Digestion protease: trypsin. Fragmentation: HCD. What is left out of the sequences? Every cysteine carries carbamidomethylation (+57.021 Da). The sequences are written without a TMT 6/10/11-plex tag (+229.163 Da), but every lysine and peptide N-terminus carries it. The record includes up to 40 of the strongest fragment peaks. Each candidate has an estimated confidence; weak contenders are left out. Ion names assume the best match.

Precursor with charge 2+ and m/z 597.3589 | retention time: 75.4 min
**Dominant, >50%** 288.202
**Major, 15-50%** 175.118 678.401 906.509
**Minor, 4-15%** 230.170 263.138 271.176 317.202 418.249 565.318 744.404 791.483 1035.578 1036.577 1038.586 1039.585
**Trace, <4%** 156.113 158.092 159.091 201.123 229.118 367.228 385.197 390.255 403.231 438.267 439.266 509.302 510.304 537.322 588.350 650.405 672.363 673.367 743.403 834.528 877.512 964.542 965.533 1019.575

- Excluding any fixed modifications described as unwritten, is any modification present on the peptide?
  No, nothing to report.

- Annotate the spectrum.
  175.118 y1 +R; 288.202 y2 +L; 403.231 y3 +D; 877.512 y7; 317.202 b1 +S; 418.249 b2 +T; 565.318 b3 +F; 678.401 b4 +L; 791.483 b5 +I; 906.509 b6 +D; 158.092 y1-NH3; 271.176 y2-NH3; 390.255 a2; 537.322 a3; 650.405 a4; 588.350 p-H2O^2+; 201.123 int. ID-CO; 229.118 int. ID; 230.170 whole tag

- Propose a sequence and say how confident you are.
  STFLIDLR 0.99

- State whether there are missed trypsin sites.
  Count: 0.

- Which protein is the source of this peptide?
  Procollagen galactosyltransferase 1 (COLGALT1, Q8NBJ5, Homo sapiens), residues 236 to 243 (not unique: other genes encoding it, 3).

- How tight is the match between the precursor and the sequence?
  Error in ppm: +1.2 (calculated m/z 597.3582).

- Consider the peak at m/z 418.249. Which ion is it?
  At m/z 418.249: b2, corresponding to the first 2 residues (ST), charge 1+.